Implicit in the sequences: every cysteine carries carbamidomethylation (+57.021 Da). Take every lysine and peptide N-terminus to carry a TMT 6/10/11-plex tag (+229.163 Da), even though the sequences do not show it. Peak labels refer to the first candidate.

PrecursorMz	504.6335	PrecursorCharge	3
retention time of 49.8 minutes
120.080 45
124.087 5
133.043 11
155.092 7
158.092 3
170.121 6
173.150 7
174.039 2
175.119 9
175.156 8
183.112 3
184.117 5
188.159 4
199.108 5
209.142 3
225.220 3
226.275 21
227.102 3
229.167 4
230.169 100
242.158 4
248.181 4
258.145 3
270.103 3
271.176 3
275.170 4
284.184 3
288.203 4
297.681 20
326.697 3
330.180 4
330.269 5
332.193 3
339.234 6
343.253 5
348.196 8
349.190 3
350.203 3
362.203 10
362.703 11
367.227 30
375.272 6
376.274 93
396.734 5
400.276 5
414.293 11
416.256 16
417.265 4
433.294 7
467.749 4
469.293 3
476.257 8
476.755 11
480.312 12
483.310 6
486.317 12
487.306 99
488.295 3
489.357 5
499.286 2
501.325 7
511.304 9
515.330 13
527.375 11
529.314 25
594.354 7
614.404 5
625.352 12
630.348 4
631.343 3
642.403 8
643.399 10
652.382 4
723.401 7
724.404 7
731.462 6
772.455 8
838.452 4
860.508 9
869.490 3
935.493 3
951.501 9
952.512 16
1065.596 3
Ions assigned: 175.119 -> y1 +R | 288.203 -> y2 +L | 416.256 -> y4 +GA | 515.330 -> y5 +V | 652.382 -> y6 +H | 326.697 -> y6^2+ | 838.452 -> y8 +GE | 343.253 -> b1 +L | 414.293 -> b2 +A | 527.375 -> b3 +L | 731.462 -> b5 +FG | 860.508 -> b6 +E | 499.286 -> b7^2+ +H | 158.092 -> y1-NH3 | 271.176 -> y2-NH3 | 120.080 -> immonium F | 230.169 -> tag ion
Match: LALFGEHVGALR - near certain
Calculated monoisotopic mass: 1510.8823 Da; Mass error: -2.4 ppm; Intensity explained: 28%; Backbone bonds with an ion: 10 of 11; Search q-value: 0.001; Source protein: RNA polymerase II-associated protein 1 (RPAP1, Q9BWH6); Protein positions: 1246-1257; Precursor neutral mass: 1510.879 Da

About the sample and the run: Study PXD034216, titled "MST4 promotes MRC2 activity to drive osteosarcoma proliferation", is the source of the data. The sample derives from Homo sapiens. The study examines how the kinase MST4 drives osteosarcoma cell proliferation. SaOS-2 osteosarcoma cells overexpressing MST4 were compared with empty-vector control cells (three dish replicates each) by TMT-labelled quantitative proteomics, with follow-up PRM validation and siRNA knockdown of candidate proteins. Conditions of this sample: strain: SaOS-2; material: osteosarcoma cells; tmt mix: MST4 overexpression and empty vector control, three replicates each. enzyme=trypsin. Run on Orbitrap Fusion, fragmented with HCD.